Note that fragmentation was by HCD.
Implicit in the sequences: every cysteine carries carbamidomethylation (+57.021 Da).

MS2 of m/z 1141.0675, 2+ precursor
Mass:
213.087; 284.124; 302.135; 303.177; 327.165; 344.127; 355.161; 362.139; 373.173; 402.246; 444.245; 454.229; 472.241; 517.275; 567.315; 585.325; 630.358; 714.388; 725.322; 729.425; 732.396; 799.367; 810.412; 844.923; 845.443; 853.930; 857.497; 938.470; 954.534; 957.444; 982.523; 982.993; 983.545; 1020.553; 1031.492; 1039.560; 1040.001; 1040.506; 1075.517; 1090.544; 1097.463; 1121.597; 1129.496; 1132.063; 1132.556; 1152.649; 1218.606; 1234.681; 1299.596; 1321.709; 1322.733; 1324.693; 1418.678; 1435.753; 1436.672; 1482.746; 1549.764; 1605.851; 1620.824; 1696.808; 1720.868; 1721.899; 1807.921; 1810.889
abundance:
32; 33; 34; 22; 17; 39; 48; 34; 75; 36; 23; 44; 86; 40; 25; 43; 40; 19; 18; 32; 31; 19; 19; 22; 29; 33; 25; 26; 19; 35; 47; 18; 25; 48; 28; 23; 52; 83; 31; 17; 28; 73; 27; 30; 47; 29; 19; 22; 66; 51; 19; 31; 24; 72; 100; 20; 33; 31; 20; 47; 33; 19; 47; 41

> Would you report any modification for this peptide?
None.

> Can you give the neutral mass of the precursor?
(m/z − 1.00728) × 2 = 2280.120 Da.

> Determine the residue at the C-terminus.
Leucine or isoleucine, written L/I.

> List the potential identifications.
* ETAAVIFLHGLGDTGHSWADAL (confidence 99%)

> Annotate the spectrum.
1436.67,y14
472.24,b5
1040.51,b20(2+)+i
373.17,b4
1299.60,y13
1040.00,b20(2+)
355.16,b4-18
1696.81,y16
1132.56,parent-17(2+)
982.52,b9
454.23,b5-18
585.33,b6
957.44,y9
302.14,b3
284.12,b3-18
853.93,b17(2+)
1549.76,y15
213.09,b2-18
1324.69,b13
732.40,b7
1075.52,b21(2+)
1132.06,parent-18(2+)
1152.65,b11
1129.50,y11
567.32,b6-18
444.25,a5
1039.56,b10
844.92,b17-18(2+)
1482.75,b15
810.41,b16(2+)
799.37,y7
714.39,b7-18
Another precursor seems to contribute: ETMLSDGLNSLTYQVLDVQR [z=2] - y2 303.18, b3 362.14, y3 402.25, y4 517.28, y5 630.36, y6 729.43, y8 1020.55, y9 1121.60, y10 1234.68, y11 1321.71, y12 1435.75, y16 1807.92